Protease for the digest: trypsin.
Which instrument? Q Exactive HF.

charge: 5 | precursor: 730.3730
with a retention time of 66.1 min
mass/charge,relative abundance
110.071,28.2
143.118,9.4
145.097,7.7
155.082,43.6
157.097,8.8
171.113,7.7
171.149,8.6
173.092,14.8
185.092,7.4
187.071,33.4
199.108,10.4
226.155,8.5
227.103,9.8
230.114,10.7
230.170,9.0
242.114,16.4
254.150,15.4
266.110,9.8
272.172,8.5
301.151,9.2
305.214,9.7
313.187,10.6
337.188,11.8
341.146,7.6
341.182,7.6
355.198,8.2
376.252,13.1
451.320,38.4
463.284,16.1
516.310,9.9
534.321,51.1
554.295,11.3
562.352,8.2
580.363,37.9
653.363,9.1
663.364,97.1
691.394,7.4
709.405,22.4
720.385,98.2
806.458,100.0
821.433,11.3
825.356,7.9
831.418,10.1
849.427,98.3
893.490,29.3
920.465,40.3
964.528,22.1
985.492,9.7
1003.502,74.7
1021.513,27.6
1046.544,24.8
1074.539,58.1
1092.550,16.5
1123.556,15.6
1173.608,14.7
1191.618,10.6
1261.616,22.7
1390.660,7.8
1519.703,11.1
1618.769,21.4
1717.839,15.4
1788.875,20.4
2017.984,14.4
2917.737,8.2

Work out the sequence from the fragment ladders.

A neutral mass of 3646.829 Da follows from the precursor at m/z 730.3730 with charge 5+.

The y ions, taken from the C-terminus, build up from water plus a proton (19.018):
y1 451.320: +432.302 = K(+304.21)
y2 580.363: +129.043 = E
y3 709.405: +129.042 = E
y4 806.458: +97.053 = P
y5 893.490: +87.032 = S
y6 964.528: +71.038 = A
y8 1261.616: +297.088 = maybe C(+57.02) + H; order not shown
y9 1390.660: +129.044 = E
y10 1519.703: +129.043 = E
y11 1618.769: +99.066 = V
y12 1717.839: +99.070 = V
y13 1788.875: +71.036 = A
y15 2017.984: +229.109 = maybe Q + T; order not shown
MH+ exceeds the last y ion by 1629.85, corresponding to an open gap

b ions in order from the N-terminus, measured from a proton (1.007):
b1 376.252: +375.245 = A with the terminal +304.21
b2 463.284: +87.032 = S
b3 534.321: +71.037 = A
b4 663.364: +129.043 = E
b5 720.385: +57.021 = G
b6 849.427: +129.042 = E
b7 920.465: +71.038 = A
b8 1021.513: +101.048 = T
b9 1092.550: +71.037 = A
b10 1191.618: +99.068 = V

From b 1191.618, y 2017.984 and the neutral mass: 439.24 = an open gap

Sequence with mass gaps: [+304.2071]-ASAEGEATAV(439.24 Da)(229.109 Da)AVVEE(297.088 Da)ASPEEK[+304.2071].

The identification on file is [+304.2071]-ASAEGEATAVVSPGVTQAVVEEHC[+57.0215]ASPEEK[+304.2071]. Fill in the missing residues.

The gap of 439.24 is VSPGV, calculated 439.243.
The gap of 229.109 is TQ, calculated 229.106.
The gap of 297.088 is HC[+57.0215], calculated 297.090.
The peptide's calculated mass is 3646.828 Da.

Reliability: 0.99
Peaks accounted for: immonium H 110.071 | int(AV-CO) 143.118 | int(AT-CO) 145.097 | int(PG) 155.082 | int(GV) 157.097 | int(AV) 171.113 | int(AT) 173.092 | int(SP) 185.092 | int(EG) 187.071 | int(PE-CO) 199.108 | int(PE) 227.103 | int(TQ) 230.114 | int(SPG) 242.114 | int(PGV) 254.150 | int(TQA) 301.151 | intact tag 305.214 | int(VSPG) 341.182 | int(PGVT) 355.198 | b1 376.252 | y1 451.320 | b2 463.284 | b3-H2O 516.310 | b3 534.321 | int(PGVTQA) 554.295 | y2-H2O 562.352 | y2 580.363 | b4 663.364 | y3-H2O 691.394 | y3 709.405 | b5 720.385 | y4 806.458 | a6 821.433 | b6-H2O 831.418 | b6 849.427 | y5 893.490 | b7 920.465 | y6 964.528 | b8-H2O 1003.502 | b8 1021.513 | b9-H2O 1074.539 | b9 1092.550 | b10-H2O 1173.608 | b10 1191.618 | y8 1261.616 | y9 1390.660 | y10 1519.703 | y11 1618.769 | y12 1717.839 | y13 1788.875 | y15 2017.984